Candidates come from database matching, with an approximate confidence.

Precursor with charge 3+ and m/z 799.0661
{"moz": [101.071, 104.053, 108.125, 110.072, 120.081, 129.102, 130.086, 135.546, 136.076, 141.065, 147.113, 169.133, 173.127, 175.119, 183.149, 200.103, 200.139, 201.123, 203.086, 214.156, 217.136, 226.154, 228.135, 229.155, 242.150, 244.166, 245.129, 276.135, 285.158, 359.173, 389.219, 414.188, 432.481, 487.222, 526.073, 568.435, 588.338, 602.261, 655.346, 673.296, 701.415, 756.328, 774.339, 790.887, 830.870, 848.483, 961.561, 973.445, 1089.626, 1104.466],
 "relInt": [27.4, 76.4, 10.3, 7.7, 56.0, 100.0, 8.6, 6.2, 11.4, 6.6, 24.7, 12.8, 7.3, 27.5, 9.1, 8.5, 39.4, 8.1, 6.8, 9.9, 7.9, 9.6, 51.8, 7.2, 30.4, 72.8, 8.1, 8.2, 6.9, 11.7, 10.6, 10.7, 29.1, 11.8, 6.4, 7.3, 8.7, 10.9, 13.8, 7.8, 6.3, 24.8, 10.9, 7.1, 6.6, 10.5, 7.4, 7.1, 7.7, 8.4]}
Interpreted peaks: 147.113 is y1, 244.166 is y2, 588.338 is y6, 701.415 is y7, 848.483 is y8, 1089.626 is y10, 228.135 is b2, 359.173 is b3, 602.261 is b5, 673.296 is b6, 774.339 is b7, 973.445 is b9, 1104.466 is b10, 130.086 is y1-NH3, 226.154 is y2-H2O, 242.150 is y5-H2O++, 756.328 is b7-H2O, 129.102 is a1, 200.139 is a2, 173.127 is int. IS-CO, 200.103 is int. AQ, 201.123 is int. IS, 203.086 is int. AM, 217.136 is int. ML-CO, 245.129 is int. ML, 276.135 is int. QF, 389.219 is int. LQF, 101.071 is imm(Q), 104.053 is imm(M), 120.081 is imm(F)
Candidates:
#1 (cam)-VAMQDATAQMAMLQFISSGLPK (confidence 70%)
Observed mass: 2394.176 Da

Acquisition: Taxon: Mus musculus. The sample: strain: C57BL/6J; material: hippocampus; time: 7 days after status epilepticus induction. Enzyme used for proteolysis: trypsin. Which instrument? Q Exactive.